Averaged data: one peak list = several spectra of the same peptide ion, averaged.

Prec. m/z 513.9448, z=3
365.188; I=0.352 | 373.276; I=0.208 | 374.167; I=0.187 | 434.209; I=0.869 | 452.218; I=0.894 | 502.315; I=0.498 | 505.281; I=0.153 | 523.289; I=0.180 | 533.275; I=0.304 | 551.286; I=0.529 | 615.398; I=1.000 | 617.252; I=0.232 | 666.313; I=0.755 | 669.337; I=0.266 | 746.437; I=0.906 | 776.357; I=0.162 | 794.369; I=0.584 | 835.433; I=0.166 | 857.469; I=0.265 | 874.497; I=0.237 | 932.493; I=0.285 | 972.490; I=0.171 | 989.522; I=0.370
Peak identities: y3 at 373.28 | y4 at 502.32 | y5 at 615.40 | y6 at 746.44 | y7 at 874.50 | y8 at 989.52 | b4 at 365.19 | b5 at 452.22 | b6 at 551.29 | b7 at 666.31 | b8 at 794.37 | y7-NH3 at 857.47 | y8-NH3 at 972.49 | b5-H2O at 434.21 | b6-H2O at 533.28 | b8-H2O at 776.36 | a6 at 523.29 | int. MLE at 374.17
Best candidate: HAGVSVDQMLEILK
Match probability: 0.99
Elemental formula: C67H114N18O21S
Theoretical neutral mass: 1538.8127 Da
Intensity explained: 88%
Residues the ladder does not order: H1-V4, I12-K14

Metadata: In terms of species, the sample is from Zea mays. How were the ions fragmented? By CID.